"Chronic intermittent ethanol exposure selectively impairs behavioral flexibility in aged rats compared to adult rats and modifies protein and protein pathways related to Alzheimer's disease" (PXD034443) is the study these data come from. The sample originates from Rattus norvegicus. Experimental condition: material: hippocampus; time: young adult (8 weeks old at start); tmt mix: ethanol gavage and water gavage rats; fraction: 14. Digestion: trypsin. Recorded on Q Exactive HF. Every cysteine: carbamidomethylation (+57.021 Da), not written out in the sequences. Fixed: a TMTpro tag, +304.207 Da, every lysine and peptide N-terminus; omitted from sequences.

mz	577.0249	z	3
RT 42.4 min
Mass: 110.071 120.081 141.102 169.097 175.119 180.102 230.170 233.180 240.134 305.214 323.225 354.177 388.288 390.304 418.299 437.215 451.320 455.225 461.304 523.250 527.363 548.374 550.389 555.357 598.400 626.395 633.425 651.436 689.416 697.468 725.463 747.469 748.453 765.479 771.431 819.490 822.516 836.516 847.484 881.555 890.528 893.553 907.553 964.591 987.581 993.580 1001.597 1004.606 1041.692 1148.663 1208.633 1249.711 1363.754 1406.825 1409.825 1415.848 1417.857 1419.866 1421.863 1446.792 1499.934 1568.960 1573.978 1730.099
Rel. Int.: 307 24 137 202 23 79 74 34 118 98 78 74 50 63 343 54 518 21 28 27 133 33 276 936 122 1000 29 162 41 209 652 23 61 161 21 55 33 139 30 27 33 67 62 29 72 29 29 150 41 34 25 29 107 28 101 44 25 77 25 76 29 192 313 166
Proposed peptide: LHAVPAANTVK (secure, 99%)
Modified residues: only the fixed ones
Formula: C66[13C]14H135N17[15N]4O20
Calculated mass: 1728.0543 Da
Backbone bonds with an ion: 10 of 10
Source protein: Fibroblast growth factor receptor (Fgfr2, F1LSG7)
Residues: 185-195
Species: Rattus norvegicus
Peak annotations: 451.320 = y1, 550.389 = y2, 651.436 = y3, 765.479 = y4, 836.516 = y5, 907.553 = y6, 1004.606 = y7, 418.299 = b1, 555.357 = b2, 626.395 = b3, 725.463 = b4, 822.516 = b5, 893.553 = b6, 964.591 = b7, 633.425 = y3-H2O, 747.469 = y4-H2O, 748.453 = y4-NH3, 819.490 = y5-NH3, 890.528 = y6-NH3, 987.581 = y7-NH3, 390.304 = a1, 527.363 = a2, 598.400 = a3, 697.468 = a4, 141.102 = int(PA-CO), 169.097 = int(PA), 240.134 = int(PAA), 354.177 = int(PAAN), 455.225 = int(PAANT), 110.071 = imm. H, 305.214 = tag ion